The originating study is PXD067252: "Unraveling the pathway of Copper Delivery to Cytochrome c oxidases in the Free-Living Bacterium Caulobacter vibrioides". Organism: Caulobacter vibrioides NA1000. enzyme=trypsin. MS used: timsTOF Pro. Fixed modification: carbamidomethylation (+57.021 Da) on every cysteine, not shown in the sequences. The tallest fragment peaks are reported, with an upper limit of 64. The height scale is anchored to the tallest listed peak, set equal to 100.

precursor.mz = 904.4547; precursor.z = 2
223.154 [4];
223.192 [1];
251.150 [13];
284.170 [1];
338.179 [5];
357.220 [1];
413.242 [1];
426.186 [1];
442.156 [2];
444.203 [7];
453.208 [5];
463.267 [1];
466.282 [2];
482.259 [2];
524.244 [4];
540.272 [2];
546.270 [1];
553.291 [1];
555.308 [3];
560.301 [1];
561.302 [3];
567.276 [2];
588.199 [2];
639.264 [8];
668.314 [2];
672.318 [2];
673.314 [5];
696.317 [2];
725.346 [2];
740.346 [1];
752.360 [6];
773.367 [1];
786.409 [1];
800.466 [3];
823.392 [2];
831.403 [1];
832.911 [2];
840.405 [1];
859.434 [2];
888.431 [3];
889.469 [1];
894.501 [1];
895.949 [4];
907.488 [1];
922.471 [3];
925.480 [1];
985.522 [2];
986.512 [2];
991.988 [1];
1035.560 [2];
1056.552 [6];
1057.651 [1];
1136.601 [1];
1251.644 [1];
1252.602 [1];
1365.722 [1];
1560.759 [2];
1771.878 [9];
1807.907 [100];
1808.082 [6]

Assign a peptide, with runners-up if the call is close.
{"HISDADIAVLTDLCHK": "99%"}

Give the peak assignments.
1807.907 is precursor; 251.150 is b2; 639.264 is b6; 444.203 is y3; 1056.552 is y9; 752.360 is b7; 338.179 is b3; 453.208 is b4; 895.949 is precursor-NH3++; 524.244 is b5; 223.154 is a2; 922.471 is b9; 985.522 is y8; 1035.560 is b10; 672.318 is y5; 823.392 is b8; 1136.601 is b11; 773.367 is y6; 1251.644 is b12; 831.403 is b15++; 284.170 is y2

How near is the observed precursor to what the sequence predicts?
The theoretical value, m/z 904.4540, yields a relative error of +0.8 ppm.

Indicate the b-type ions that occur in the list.
b2, b3, b4, b5, b6, b7, b8, b9, b10, b11, b12 and b15.

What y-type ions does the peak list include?
y2, y3, y5, y6, y8 and y9.